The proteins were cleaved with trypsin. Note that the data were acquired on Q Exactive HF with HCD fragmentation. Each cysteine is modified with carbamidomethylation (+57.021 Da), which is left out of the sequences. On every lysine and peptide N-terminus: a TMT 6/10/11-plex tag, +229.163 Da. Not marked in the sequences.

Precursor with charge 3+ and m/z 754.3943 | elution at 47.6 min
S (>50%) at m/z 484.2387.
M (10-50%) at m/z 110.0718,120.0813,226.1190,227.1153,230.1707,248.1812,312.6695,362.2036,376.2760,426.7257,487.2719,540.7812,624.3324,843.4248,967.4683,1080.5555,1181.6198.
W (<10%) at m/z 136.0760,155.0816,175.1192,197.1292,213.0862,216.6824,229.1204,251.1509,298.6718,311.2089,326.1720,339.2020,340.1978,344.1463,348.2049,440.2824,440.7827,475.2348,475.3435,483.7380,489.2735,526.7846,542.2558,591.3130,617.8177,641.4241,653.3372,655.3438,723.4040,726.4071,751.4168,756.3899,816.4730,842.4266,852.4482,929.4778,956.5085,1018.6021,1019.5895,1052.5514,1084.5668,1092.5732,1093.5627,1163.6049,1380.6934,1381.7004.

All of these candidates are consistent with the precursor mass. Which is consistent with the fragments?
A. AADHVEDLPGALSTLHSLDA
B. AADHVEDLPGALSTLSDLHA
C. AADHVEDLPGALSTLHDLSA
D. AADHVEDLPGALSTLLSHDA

AADHVEDLPGALSTLSDLHA, option B. A count of matched b and y ions gives 21 for A, 23 for B, 21 for C and 21 for D.

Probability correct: 99%
Peaks accounted for:
484.24: b7++
312.67: b4++
110.07: imm H
624.33: b4
1181.62: y12
487.27: b3
967.47: b7
426.73: b6++
227.12: y2
843.42: y8
226.12: internal PGA
362.20: b5++
230.17: tag ion
1080.56: b8
540.78: b8++
340.20: y3
723.40: b5
155.08: internal PG
956.51: y9
542.26: y5
1084.57: y11
475.23: b7-H2O++
591.31: y12++
617.82: b10++
653.34: b11++
339.20: internal LPGA
655.34: y6
326.17: internal DLP
756.39: y7
344.15: internal VED
251.15: internal LH
1163.60: y12-H2O
852.45: b6
229.12: internal VE